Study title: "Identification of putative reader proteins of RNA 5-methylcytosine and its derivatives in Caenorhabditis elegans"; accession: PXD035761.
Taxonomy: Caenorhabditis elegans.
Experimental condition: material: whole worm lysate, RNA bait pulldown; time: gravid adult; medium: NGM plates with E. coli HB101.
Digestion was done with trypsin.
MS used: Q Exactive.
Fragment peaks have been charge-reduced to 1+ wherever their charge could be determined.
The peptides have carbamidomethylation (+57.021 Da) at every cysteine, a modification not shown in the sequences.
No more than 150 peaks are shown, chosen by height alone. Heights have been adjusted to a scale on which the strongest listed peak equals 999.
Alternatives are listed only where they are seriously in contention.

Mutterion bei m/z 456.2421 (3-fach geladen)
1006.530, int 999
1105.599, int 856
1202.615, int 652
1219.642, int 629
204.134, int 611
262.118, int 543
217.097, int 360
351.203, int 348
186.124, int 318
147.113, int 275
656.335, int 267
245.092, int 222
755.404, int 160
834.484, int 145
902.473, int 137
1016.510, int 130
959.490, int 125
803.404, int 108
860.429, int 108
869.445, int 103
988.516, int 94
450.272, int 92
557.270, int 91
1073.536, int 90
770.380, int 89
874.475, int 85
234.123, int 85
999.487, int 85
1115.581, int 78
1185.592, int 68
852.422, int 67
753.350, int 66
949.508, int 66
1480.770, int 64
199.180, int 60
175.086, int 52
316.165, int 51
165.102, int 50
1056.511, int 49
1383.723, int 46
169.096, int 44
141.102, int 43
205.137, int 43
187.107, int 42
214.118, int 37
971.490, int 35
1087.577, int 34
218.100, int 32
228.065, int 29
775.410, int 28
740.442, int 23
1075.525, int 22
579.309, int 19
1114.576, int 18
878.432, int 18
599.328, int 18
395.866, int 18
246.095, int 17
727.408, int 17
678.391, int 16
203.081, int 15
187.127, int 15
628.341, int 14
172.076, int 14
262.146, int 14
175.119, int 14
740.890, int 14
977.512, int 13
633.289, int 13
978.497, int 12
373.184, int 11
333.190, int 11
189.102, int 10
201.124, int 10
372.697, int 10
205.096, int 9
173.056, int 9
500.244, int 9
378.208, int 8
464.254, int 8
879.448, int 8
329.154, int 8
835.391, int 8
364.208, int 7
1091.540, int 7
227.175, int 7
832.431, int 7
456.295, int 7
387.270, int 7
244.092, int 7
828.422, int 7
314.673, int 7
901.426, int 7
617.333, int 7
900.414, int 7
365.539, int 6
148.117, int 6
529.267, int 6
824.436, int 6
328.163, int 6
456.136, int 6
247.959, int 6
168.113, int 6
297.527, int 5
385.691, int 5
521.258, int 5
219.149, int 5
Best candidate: FNVGDRVEVFGK - almost certain
Chemical formula: C62H95N17O18 | Precursor error: +0.3 ppm | Cleavages seen: 10 of 11 | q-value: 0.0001 | Protein match: Nucleic acid-binding, OB-fold protein (CELE_D1007.8, Q9TXQ8) | Position in protein: 83-94 | Residues whose order the peaks leave open: R6-V7
Annotation: y1 147.113 | y1 isotope 148.117 | internal GD 173.056 | y2-H2O 186.124 | y2-NH3 187.107 | y2-H2O isotope 187.127 | y2 204.134 | internal FG 205.096 | y2 isotope 205.137 | internal NV 214.118 | a2 234.123 | b2-NH3 245.092 | b2-NH3 isotope 246.095 | b2 262.118 | internal GDR 329.154 | a3 333.190 | y3 351.203 | y4 450.272 | b9-NH3++ 500.244 | y5 579.309 | y7 834.484 | b8-NH3 900.414 | y8 949.508 | y9-H2O 988.516 | b9-NH3 999.487 | y9 1006.530 | b9 1016.510 | y10 1105.599 | y11 1219.642